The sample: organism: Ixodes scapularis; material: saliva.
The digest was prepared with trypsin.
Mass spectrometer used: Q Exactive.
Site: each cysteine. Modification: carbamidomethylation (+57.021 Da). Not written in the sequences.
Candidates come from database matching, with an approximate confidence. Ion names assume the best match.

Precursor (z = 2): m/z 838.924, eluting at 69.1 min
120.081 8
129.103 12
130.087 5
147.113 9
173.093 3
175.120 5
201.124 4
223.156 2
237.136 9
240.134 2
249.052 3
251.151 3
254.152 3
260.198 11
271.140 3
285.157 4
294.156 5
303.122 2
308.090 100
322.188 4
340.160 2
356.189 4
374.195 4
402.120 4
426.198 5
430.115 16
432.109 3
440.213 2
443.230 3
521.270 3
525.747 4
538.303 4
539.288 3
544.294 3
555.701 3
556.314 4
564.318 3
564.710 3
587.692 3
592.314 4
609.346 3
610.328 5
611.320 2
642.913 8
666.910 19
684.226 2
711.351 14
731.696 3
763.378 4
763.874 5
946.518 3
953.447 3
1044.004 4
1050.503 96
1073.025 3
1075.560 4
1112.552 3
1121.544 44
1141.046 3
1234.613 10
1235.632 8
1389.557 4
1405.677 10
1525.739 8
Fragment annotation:
- 120.08: Imm-F
- 173.09: b2
- 175.12: y1
- 201.12: int TV
- 254.15: b3-H2O
- 271.14: int VGN
- 285.16: int GNL
- 322.19: y2
- 340.16: int PNQ
- 426.20: b5-NH3
- 443.23: b5
- 525.75: y8^2
- 538.30: b6-H2O
- 539.29: b6-NH3
- 556.31: b6
- 609.35: b7-H2O
- 610.33: b7-NH3
- 711.35: y5
- 953.45: y7
- 1050.50: y8
- 1121.54: y9
- 1234.61: y10
- 1405.68: y12
Top hit: ATVGNLAPNQPYEFR
Certainty: 99%
Molecular formula: C75H113N21O23; Calculated monoisotopic mass: 1675.8318 Da; Matched intensity: 45%; Cleavages seen: 9 of 14; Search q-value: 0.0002; Observed mass: 1675.833 Da